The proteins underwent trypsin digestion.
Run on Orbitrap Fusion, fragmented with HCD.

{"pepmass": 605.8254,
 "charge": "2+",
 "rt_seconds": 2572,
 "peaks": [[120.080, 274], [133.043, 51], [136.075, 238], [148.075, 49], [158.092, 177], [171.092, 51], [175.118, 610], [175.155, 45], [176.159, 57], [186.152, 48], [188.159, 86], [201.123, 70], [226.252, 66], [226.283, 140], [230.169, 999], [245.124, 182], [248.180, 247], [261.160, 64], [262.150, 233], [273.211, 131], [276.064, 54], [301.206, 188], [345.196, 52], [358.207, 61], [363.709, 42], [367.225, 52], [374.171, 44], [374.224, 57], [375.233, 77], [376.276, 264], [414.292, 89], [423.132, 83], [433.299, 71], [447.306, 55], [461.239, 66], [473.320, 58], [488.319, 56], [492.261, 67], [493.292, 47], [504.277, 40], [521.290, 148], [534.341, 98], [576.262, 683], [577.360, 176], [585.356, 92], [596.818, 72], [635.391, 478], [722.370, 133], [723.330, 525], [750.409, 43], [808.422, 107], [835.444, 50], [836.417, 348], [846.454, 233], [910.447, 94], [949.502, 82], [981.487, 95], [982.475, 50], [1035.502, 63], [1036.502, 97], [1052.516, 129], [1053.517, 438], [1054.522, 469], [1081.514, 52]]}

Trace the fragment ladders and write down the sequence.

The precursor at m/z 605.8254 with charge 2+ has a neutral mass of 1209.636 Da.

y-ion ladder, read starting at the C-terminus, from H2O plus a proton (19.018):
y1 175.118: +156.100 = R
y2 262.150: +87.032 = S
y3 375.233: +113.083 = L/I
y4 488.319: +113.086 = L/I
y5 635.391: +147.072 = F
y6 750.409: +115.018 = D
y7 910.447: +160.038 = C(+57.02)
From the last y ion to the intact peptide (MH+): 300.20 = A with the terminal +229.16

b-ion series, N-terminus onward, starting at 1.007 (a proton):
b1 301.206: +300.199 = A with the terminal +229.16
b2 461.239: +160.033 = C(+57.02)
b3 576.262: +115.023 = D
b4 723.330: +147.068 = F
b5 836.417: +113.087 = L/I
b6 949.502: +113.085 = L/I
End of the b ladder to MH+ - H2O: 243.13 = a gap that fits R + S (order open)

Matched peptide: (+229.16)-AC(+57.02)DFLLSR. Calculated mass: 1209.638 Da. Note that the steps do not separate L from I.

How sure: 0.99
Matched peaks:
immonium F	120.080
immonium C(cam)	133.043
y1-NH3	158.092
y1	175.118
int LS	201.123
whole tag	230.169
y2-NH3	245.124
int FL	261.160
y2	262.150
a1	273.211
int C(+57.02)D	276.064
b1	301.206
y3-NH3	358.207
y3	375.233
int C(+57.02)DF	423.132
b2	461.239
y4	488.319
b3	576.262
precursor-H2O++	596.818
y5	635.391
b4	723.330
y6	750.409
a5	808.422
b5	836.417
y7	910.447
b6	949.502